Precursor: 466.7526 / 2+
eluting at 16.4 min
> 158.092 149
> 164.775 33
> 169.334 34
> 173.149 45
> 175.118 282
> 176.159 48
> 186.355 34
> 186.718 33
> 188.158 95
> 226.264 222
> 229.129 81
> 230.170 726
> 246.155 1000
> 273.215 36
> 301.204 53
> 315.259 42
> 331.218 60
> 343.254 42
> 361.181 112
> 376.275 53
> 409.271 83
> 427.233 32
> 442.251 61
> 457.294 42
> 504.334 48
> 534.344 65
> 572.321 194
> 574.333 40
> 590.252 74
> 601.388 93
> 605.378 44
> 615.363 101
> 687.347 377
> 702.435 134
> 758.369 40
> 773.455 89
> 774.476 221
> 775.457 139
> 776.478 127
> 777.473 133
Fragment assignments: y1 (175.118), y2 (246.155), y3 (361.181), y6 (590.252), b1 (343.254), b3 (457.294), b4 (572.321), b5 (687.347), y1-NH3 (158.092), y2-NH3 (229.129), a1 (315.259), whole tag (230.170)
Call: (+229.16)-LGGDDAR, strong, 95%
Mods: a TMT 6/10/11-plex tag on the N-terminus
Matched intensity: 59%
Bond coverage: 5 of 6
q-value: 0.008
Source protein: Protein HEXIM1 (HEXIM1, O94992)
Stretches of unproven order: none

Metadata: Sample species: Homo sapiens. Sample details: strain: SaOS-2; material: osteosarcoma cells; tmt mix: MST4 overexpression and empty vector control, three replicates each. Digestion was done with trypsin. Instrument = Orbitrap Fusion; fragmentation = HCD.